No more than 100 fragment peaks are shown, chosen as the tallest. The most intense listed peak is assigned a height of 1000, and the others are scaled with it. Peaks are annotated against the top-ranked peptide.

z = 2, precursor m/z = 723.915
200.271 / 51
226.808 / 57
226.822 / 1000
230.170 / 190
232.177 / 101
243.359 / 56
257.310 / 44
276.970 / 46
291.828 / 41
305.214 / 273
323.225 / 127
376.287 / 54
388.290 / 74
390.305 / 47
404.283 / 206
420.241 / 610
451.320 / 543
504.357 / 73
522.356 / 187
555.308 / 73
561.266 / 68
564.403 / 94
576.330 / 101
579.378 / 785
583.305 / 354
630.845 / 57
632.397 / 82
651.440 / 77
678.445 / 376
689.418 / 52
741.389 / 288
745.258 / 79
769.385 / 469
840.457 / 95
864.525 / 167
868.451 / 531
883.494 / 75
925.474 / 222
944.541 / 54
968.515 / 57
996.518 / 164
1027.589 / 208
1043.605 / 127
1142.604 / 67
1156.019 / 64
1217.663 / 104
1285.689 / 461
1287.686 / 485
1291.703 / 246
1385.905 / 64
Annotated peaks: 305.214 [intact tag] | 420.241 [b_1+] | 451.320 [y_1+] | 522.356 [y_2+] | 555.308 [a_2+] | 579.378 [y_3+] | 583.305 [b_2+] | 678.445 [y_4+] | 741.389 [a_3+] | 769.385 [b_3+] | 840.457 [a_4+] | 864.525 [y_5+] | 868.451 [b_4+] | 925.474 [b_5+] | 968.515 [a_6+] | 996.518 [b_6+] | 1027.589 [y_6+]
Interpretation: [+304.2071]-DYWVGAK[+304.2071] - 99%
PTMs: a TMTpro tag on the N-terminus and a TMTpro tag on K7 | Theoretical neutral mass: 1445.8164 Da | Explained intensity: 54% | Bonds covered: 6 of 6 | Protein: Uncharacterized protein (Bd3850, Q6MGS2) | Observed mass: 1445.815 Da

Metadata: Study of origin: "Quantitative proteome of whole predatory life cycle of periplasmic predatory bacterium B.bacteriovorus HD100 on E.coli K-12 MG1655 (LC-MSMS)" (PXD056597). The sample was prepared from Bdellovibrio bacteriovorus HD100. Recorded for this sample: strain: HD100 and K-12 MG1655; material: cell pellet; genotype: wild type; medium: Ca/HEPES buffer. The sample was digested using trypsin. Data acquired on Orbitrap Fusion Lumos.